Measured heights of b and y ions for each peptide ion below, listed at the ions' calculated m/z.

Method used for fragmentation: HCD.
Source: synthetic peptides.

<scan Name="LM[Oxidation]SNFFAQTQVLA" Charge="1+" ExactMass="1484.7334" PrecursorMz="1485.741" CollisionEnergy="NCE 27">
<masses>462.202 609.270 659.372 756.339 827.376 955.434 1056.482 1184.541 1283.609 1396.693</masses>
<heights>230 550 260 630 860 740 560 500 1000 400</heights>
<assignment>"b4" "b5" "y6" "b6" "b7" "b8" "b9" "b10" "b11" "b12"</assignment>
</scan>

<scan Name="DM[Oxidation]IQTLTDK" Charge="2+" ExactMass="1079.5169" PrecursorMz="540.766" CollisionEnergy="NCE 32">
<masses>147.113 262.140 263.070 363.187 376.154 476.271 504.212 577.319 605.260 705.378 818.462</masses>
<heights>230 180 1000 360 90 130 30 390 30 470 690</heights>
<assignment>"y1" "y2" "b2" "y3" "b3" "y4" "b4" "y5" "b5" "y6" "y7"</assignment>
</scan>

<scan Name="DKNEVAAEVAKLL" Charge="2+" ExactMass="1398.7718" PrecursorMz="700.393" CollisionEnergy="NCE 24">
<masses>244.129 245.186 358.172 373.281 444.318 478.738 487.215 514.256 543.386 578.304 586.283 634.846 642.880 657.320 672.429 728.357 743.466 814.503 857.400 913.572 956.468 1027.505 1042.614 1155.600 1156.657</masses>
<heights>140 180 50 150 110 20 110 10 60 140 180 1000 130 80 70 90 110 220 100 90 130 220 50 100 150</heights>
<assignment>"b2" "y2" "b3" "y3" "y4" "b9^2" "b4" "b10^2" "y5" "b11^2" "b5" "b12^2" "y12^2" "b6" "y6" "b7" "y7" "y8" "b8" "y9" "b9" "b10" "y10" "b11" "y11"</assignment>
</scan>

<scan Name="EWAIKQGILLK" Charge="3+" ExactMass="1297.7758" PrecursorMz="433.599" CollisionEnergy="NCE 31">
<masses>147.113 187.144 260.197 316.129 373.281 387.166 400.274 456.816 486.365 492.334 543.386 671.445 799.540 912.624</masses>
<heights>800 20 530 30 560 30 1000 300 80 540 550 730 710 30</heights>
<assignment>"y1" "y3^2" "y2" "b2" "y3" "b3" "y7^2" "y8^2" "y4" "y9^2" "y5" "y6" "y7" "y8"</assignment>
</scan>

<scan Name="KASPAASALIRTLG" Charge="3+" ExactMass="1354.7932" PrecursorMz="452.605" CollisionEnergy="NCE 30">
<masses>189.123 200.139 228.134 263.653 280.182 287.171 307.169 336.724 342.687 372.242 384.224 446.272 455.261 526.298 533.822 559.356 584.346 613.330 640.888 672.440 684.367 743.477 797.452 830.509 901.547</masses>
<heights>30 20 10 20 20 50 60 100 20 10 70 310 280 310 70 1000 170 190 10 610 340 210 60 120 20</heights>
<assignment>"y2" "b2" "b5^2" "b6^2" "y5^2" "b3" "b7^2" "y6^2" "b8^2" "y7^2" "b4" "y4" "b5" "b6" "b11^2" "y5" "b12^2" "b7" "b13^2" "y6" "b8" "y7" "b9" "y8" "y9"</assignment>
</scan>

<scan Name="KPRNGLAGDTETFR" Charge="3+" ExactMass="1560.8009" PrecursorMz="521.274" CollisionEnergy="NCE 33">
<masses>175.119 226.155 277.164 322.187 327.166 333.706 369.224 397.735 423.235 455.249 505.773 552.278 653.325 666.405 668.834 717.360 737.442 768.352 794.463 825.374 896.411 909.490</masses>
<heights>210 20 30 60 40 180 150 40 230 110 30 200 330 100 40 1000 50 100 30 300 160 30</heights>
<assignment>"y1" "b2" "b5^2" "y2" "y5^2" "b6^2" "b7^2" "b8^2" "y3" "b9^2" "b10^2" "y4" "y5" "b6" "y12^2" "y13^2" "b7" "y6" "b8" "y7" "y8" "b9"</assignment>
</scan>

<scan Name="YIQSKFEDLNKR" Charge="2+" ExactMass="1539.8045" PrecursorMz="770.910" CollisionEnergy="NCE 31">
<masses>175.119 277.155 303.214 405.213 417.257 461.243 492.245 525.291 530.341 568.807 620.340 632.836 645.368 689.378 767.409 774.410 896.451 921.479 1011.478 1049.574 1124.562 1136.606 1238.605 1264.664 1366.700</masses>
<heights>260 320 60 360 80 20 130 130 440 210 80 720 220 310 100 380 60 1000 100 330 20 770 20 400 50</heights>
<assignment>"y1" "b2" "y2" "b3" "y3" "y7^2" "b4" "y8^2" "y4" "y9^2" "b5" "y10^2" "y5" "y11^2" "b6" "y6" "b7" "y7" "b8" "y8" "b9" "y9" "b10" "y10" "b11"</assignment>
</scan>

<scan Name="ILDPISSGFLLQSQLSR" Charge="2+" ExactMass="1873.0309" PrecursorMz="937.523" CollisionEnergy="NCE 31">
<masses>175.119 227.175 262.151 342.202 375.235 439.255 503.294 552.339 590.326 639.371 718.384 766.925 783.425 831.468 930.493 944.552 1091.621 1148.642 1235.674 1322.706 1435.790 1532.843 1647.870</masses>
<heights>90 150 80 200 60 130 60 50 290 50 280 170 40 380 70 280 140 430 500 1000 160 310 100</heights>
<assignment>"y1" "b2" "y2" "b3" "y3" "b4" "y4" "b5" "y5" "b6" "y6" "y14^2" "b8" "y7" "b9" "y8" "y9" "y10" "y11" "y12" "y13" "y14" "y15"</assignment>
</scan>

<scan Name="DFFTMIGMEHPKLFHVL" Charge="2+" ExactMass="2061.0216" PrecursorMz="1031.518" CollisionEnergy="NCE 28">
<masses>263.103 368.229 410.171 511.219 515.298 628.382 642.259 654.350 710.892 755.343 776.412 812.365 826.936 853.529 900.470 916.437 965.971 974.005 990.588 1072.448 1119.631 1209.507 1250.671 1307.693 1420.777</masses>
<heights>237 290 237 500 79 79 290 79 158 158 184 158 237 579 395 684 1000 158 263 105 132 184 105 474 158</heights>
<assignment>"b2" "y3" "b3" "b4" "y4" "y5" "b5" "y11^2" "y12^2" "b6" "y13^2" "b7" "y14^2" "y7" "y15^2" "b15^2" "b16^2" "y16^2" "y8" "b9" "y9" "b10" "y10" "y11" "y12"</assignment>
</scan>

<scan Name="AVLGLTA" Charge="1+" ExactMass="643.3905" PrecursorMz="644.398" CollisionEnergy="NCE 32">
<masses>171.113 191.103 284.197 304.187 341.218 361.208 454.302 474.292 555.350</masses>
<heights>200 280 280 80 1000 80 490 310 320</heights>
<assignment>"b2" "y2" "b3" "y3" "b4" "y4" "b5" "y5" "b6"</assignment>
</scan>